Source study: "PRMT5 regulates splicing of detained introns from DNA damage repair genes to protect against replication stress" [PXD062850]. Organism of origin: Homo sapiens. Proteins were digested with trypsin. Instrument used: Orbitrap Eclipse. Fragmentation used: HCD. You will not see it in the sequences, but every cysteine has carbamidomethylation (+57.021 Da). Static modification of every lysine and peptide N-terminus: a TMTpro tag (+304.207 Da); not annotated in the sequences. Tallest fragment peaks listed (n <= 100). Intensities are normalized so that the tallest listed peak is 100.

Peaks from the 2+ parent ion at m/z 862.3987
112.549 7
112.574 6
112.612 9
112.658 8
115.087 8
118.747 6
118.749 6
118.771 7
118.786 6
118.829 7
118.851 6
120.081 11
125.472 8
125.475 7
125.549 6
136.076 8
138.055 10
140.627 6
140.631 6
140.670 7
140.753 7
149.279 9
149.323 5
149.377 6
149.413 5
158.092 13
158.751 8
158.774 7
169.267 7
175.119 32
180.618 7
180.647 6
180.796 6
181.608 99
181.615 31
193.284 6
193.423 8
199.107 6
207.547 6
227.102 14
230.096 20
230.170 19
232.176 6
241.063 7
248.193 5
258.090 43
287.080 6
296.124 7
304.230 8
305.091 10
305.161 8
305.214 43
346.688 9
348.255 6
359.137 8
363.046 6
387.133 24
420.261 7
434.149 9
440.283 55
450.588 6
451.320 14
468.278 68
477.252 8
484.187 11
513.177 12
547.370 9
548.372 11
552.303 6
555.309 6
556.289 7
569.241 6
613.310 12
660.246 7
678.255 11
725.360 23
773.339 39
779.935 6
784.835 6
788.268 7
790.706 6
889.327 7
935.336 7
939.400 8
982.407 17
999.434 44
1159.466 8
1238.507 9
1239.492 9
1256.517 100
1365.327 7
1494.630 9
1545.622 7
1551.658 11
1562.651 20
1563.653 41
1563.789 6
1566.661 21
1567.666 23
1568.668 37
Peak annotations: y1 175.119 | y4 556.289 | y5 613.310 | y6 773.339 | y8 999.434 | y9 1159.466 | y10 1256.517 | b1 468.278 | b3 725.360 | y1-17 158.092 | y2-17 305.161 | y8-17 982.407 | y10-18 1238.507 | y10-17 1239.492 | a1 440.283 | int CGS-18 287.080 | int CGS 305.091 | int CPE 387.133 | int PCPE 484.187 | int PECGSF 678.255 | immonium F 120.081 | immonium Y 136.076 | tag ion 305.214
Peptide: YPCPECGSFFR
Estimated probability: 99%
Calculated mass: 1722.7819 Da | Precursor mass error: +0.6 ppm | Explained intensity: 40% | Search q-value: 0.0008 | From protein: POZ-, AT hook-, and zinc finger-containing protein 1 (PATZ1, Q9HBE1) | Residues: 605-615 | Precursor neutral mass: 1722.783 Da